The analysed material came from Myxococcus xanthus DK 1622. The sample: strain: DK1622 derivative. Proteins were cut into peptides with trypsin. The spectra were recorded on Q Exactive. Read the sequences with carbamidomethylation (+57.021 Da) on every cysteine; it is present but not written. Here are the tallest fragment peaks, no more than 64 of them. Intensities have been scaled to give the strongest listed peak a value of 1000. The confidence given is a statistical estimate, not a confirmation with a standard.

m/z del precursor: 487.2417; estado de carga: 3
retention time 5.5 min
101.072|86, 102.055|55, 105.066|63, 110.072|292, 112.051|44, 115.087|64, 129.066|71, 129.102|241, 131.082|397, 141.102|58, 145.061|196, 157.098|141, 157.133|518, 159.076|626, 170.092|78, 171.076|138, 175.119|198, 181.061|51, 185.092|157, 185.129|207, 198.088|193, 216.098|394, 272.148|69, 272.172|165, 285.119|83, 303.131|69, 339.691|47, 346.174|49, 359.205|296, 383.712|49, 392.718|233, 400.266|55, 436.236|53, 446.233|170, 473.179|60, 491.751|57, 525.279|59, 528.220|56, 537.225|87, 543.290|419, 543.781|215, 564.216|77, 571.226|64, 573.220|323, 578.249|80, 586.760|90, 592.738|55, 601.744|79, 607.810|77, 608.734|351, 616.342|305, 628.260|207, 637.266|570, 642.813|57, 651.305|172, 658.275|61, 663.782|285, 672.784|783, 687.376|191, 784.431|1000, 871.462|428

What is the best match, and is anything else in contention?
TGSGASQSPASEKPR - probable

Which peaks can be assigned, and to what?
784.431 = y7, 159.076 = b2, 871.462 = y8, 131.082 = a2, 216.098 = int(SGA), 616.342 = y5, 392.718 = y7(2+), 543.781 = y10(2+), 175.119 = y1, 198.088 = int(SGA-H2O), 687.376 = y6, 272.172 = y2, 101.072 = Imm-Q, 285.119 = b4-H2O, 607.810 = y12(2+), 303.131 = b4, 658.275 = b8-H2O, 491.751 = y9-NH3(2+), 642.813 = y13-NH3(2+), 400.266 = y3, 102.055 = Imm-E, 436.236 = y8(2+), 383.712 = y7-H2O(2+)

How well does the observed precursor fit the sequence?
That is an error of -2.1 ppm, since the calculated m/z is 487.2427.

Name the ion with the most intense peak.
You are looking at y7 at m/z 784.431, which corresponds to the last 7 residues (PASEKPR), charge 1+.

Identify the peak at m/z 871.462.
The ion at m/z 871.462 is y8, corresponding to the last 8 residues (SPASEKPR), charge 1+.

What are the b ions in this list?
b2 and b4.